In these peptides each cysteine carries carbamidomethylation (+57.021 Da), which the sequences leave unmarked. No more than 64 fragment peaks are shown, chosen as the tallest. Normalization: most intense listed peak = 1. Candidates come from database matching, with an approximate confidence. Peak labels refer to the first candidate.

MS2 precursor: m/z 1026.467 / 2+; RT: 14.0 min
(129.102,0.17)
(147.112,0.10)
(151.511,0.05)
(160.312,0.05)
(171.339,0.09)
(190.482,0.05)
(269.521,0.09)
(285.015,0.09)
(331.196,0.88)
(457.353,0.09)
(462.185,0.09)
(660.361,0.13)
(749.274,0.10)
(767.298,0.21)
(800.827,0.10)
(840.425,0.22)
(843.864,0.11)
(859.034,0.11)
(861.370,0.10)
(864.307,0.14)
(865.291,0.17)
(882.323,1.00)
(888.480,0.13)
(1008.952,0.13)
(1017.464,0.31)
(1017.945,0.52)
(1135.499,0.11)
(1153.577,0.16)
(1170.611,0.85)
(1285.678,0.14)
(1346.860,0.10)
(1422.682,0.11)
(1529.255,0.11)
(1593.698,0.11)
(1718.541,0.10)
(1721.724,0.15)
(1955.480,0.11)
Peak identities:
| m/z | ion |
|---|---|
| 147.112 | y1 |
| 331.196 | y3 |
| 660.361 | y6 |
| 888.480 | y8 |
| 1170.611 | y11 |
| 1422.682 | y13 |
| 767.298 | b7 |
| 882.323 | b8 |
| 1721.724 | b16 |
| 861.370 | b16++ |
| 129.102 | y1-H2O |
| 1153.577 | y11-NH3 |
| 749.274 | b7-H2O |
| 864.307 | b8-H2O |
| 865.291 | b8-NH3 |
| 1017.464 | parent-H2O++ |
| 1017.945 | parent-NH3++ |
Sequence: SPESDNHDPGQLDNSKPSK
Certainty: 0.90
Modifications: none
Molecular formula: C83H130N26O35
Calculated monoisotopic mass: 2050.9192 Da
Share of listed intensity explained: 72%
Observed mass: 2050.919 Da
Order taken from the database: S1-N6, P9-Q11, L12-D13, N14-K16, P17-S18

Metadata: The sample: run type: standard. Which fragmentation method? HCD. The sample consists of synthetic peptides.